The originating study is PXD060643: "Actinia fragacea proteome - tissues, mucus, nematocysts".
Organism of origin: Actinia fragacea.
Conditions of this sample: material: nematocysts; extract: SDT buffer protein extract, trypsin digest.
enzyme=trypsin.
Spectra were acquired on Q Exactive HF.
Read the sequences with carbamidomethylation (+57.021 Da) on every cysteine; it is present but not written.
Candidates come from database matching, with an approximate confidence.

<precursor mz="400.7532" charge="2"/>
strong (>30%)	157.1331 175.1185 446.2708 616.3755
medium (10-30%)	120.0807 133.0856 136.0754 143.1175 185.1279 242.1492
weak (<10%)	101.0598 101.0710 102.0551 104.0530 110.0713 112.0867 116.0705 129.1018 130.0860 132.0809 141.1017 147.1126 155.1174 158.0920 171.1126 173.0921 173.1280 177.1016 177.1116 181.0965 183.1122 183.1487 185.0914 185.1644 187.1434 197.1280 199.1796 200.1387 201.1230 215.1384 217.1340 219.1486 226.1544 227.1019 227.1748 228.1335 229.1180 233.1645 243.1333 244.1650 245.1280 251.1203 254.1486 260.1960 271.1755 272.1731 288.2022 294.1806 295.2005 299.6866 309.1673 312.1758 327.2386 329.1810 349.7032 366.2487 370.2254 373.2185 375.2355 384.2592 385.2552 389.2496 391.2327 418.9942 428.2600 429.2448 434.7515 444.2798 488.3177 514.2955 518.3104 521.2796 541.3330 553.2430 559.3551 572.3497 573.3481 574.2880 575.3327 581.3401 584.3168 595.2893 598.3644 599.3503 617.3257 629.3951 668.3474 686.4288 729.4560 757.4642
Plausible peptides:
1. ALGIGTLR (near certain)
Molecular formula: C35H65N11O10
Monoisotopic mass: 799.4916 Da
Share of listed intensity explained: 59%
Cleavages seen: 7 of 7
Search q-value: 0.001
From protein: DMBT1-like protein (LOC116304028, A0A6P8ITM2)
Protein positions: 268-275
Order not shown by the fragments: none
Labelled peaks: 112.0867: immonium R-NH3; 143.1175: internal-LG-CO; 157.1331: a2; 158.0920: y1-NH3; 171.1126: internal-LG; 175.1185: y1; 185.1279: b2; 187.1434: internal-TL-CO; 197.1280: internal-TL-H2O; 215.1384: internal-TL; 228.1335: internal-GIG; 242.1492: b3; 271.1755: y2-NH3; 288.2022: y2; 299.6866: y6-H2O(2+); 329.1810: internal-GIGT; 389.2496: y3; 428.2600: y4-H2O; 429.2448: y4-NH3; 446.2708: y4; 559.3551: y5; 598.3644: y6-H2O; 599.3503: y6-NH3; 616.3755: y6; 729.4560: y7